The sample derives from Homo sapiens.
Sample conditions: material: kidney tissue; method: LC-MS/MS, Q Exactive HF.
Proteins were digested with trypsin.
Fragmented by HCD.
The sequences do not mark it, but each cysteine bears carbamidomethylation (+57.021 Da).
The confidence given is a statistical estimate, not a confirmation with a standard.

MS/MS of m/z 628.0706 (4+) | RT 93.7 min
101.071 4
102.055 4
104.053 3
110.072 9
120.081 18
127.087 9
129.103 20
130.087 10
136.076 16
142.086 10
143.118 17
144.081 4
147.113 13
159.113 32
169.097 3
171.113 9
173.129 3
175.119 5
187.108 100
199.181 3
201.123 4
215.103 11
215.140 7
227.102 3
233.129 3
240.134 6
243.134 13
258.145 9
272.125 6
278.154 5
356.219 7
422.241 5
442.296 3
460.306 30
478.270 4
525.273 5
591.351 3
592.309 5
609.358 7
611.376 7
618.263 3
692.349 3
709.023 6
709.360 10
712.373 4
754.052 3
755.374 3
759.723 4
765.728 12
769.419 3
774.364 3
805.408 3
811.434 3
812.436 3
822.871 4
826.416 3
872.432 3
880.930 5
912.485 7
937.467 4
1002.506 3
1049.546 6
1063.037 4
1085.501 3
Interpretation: DVGLSDEEKLFQVHTFEIFQK
Reliability: probable
Mods: none | Molecular formula: C115H173N27O36 | Intensity explained: 60% | Backbone bonds with an ion: 9 of 20 | Organism: Homo sapiens | Precursor neutral mass: 2508.253 Da | Residues whose order the peaks leave open: D1-V2, S5-L10, F11-V13, F16-I18, F19-Q20
Peaks accounted for: 101.071 (Imm-Q), 102.055 (Imm-E), 110.072 (Imm-H), 120.081 (Imm-F), 129.103 (y1-H2O), 130.087 (y1-NH3), 143.118 (int GL-CO), 147.113 (y1), 171.113 (int GL), 173.129 (int LS-CO), 187.108 (a2), 201.123 (int LS), 215.103 (b2), 215.140 (int EI-CO), 243.134 (int EI), 258.145 (y2-NH3), 272.125 (b3), 422.241 (y3), 525.273 (y8++), 709.023 (y17+++), 709.360 (y17+++ isotope), 712.373 (y11++), 765.728 (y19+++), 811.434 (y6), 812.436 (y6 isotope), 912.485 (y7), 1049.546 (y8), 1063.037 (y17++)